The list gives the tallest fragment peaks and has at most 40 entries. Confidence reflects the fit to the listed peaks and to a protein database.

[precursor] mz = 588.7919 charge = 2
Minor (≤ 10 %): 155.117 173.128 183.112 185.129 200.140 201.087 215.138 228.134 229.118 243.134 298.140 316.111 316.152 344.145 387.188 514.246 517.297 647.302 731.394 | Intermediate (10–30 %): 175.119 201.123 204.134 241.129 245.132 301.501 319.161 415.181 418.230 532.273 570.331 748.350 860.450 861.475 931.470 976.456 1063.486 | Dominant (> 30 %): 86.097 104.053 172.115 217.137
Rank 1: LSDLTDLEDR (0.99)
Chemical formula: C48H81N13O21; Mass error: +1.9 ppm; Intensity explained: 31%; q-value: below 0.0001; Observed mass: 1175.569 Da
Assignments:
| m/z | ion |
|---|---|
| 175.119 | y1 |
| 532.273 | y4 |
| 647.302 | y5 |
| 748.350 | y6 |
| 976.456 | y8 |
| 1063.486 | y9 |
| 201.123 | b2 |
| 316.152 | b3 |
| 183.112 | b2-H2O |
| 298.140 | b3-H2O |
| 173.128 | a2 |
| 86.097 | immonium L/I |
Probable co-eluting peptide: MLAEDVVVDGK (2+, m/z 588.30): y2 204.134, b2 245.132, y3 319.161, y4 418.230, y5 517.297, y7 731.394, y9 931.470

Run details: Species sampled: Streptomyces peucetius subsp. caesius. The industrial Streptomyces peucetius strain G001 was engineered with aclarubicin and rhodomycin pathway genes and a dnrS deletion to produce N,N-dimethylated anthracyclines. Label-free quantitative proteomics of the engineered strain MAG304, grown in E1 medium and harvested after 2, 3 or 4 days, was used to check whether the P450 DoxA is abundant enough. Proteins were subjected to digestion with trypsin. Which instrument and fragmentation? Q Exactive HF and HCD.